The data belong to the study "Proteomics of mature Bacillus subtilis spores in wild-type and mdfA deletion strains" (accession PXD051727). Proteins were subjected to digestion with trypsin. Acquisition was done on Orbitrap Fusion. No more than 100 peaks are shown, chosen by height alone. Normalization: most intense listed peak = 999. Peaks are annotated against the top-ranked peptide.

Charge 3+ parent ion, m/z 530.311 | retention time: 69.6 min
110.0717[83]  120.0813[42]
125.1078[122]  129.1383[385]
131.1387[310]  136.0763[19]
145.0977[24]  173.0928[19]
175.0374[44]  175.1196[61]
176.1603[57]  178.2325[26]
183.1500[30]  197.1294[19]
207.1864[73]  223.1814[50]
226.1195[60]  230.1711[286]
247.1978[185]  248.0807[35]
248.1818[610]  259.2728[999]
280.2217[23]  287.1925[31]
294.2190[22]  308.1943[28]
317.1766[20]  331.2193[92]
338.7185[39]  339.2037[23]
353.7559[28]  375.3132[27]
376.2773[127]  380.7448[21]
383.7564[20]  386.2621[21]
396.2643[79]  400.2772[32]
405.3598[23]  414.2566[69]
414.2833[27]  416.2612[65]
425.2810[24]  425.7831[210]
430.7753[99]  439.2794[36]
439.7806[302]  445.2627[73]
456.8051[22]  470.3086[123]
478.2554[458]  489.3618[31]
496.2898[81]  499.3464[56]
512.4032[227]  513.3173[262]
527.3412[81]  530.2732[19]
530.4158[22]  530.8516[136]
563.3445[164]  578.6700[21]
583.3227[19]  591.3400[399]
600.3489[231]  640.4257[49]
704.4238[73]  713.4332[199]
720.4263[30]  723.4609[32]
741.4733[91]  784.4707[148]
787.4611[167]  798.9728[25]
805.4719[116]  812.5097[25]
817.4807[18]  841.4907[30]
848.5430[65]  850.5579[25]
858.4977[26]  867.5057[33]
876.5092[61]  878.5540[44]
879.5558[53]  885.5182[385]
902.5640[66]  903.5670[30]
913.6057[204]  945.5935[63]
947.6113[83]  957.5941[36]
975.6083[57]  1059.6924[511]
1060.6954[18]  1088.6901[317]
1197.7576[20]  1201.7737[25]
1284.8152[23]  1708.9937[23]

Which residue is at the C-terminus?
R, that is, arginine.

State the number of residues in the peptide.
12 residues long.

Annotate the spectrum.
129.1383 reporter, 131.1387 reporter, 175.1196 y1, 230.1711 intact tag, 331.2193 b1, 339.2037 int PQI, 414.2566 b2-CH4SO, 416.2612 y3, 478.2554 b2, 496.2898 y4-NH3, 513.3173 y4, 527.3412 b3-CH4SO, 563.3445 a3, 583.3227 y5-NH3, 591.3400 b3, 600.3489 y5, 640.4257 b4-CH4SO, 704.4238 b4, 713.4332 y6, 741.4733 b5-CH4SO, 784.4707 y7, 787.4611 b5-H2O, 805.4719 b5, 812.5097 b6-CH4SO, 858.4977 b6-H2O, 867.5057 y8-H2O, 876.5092 b6, 885.5182 y8

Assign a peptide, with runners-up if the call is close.
(+229.16)-TM(+15.99)LITALSPQIR (0.90)

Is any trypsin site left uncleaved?
No.

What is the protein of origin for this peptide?
Uncharacterized protein YhcM (yhcM, P54597), residues 19 to 30.

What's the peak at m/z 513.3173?
Peak m/z 513.3173 -> y4: the last 4 residues (PQIR), charge 1+.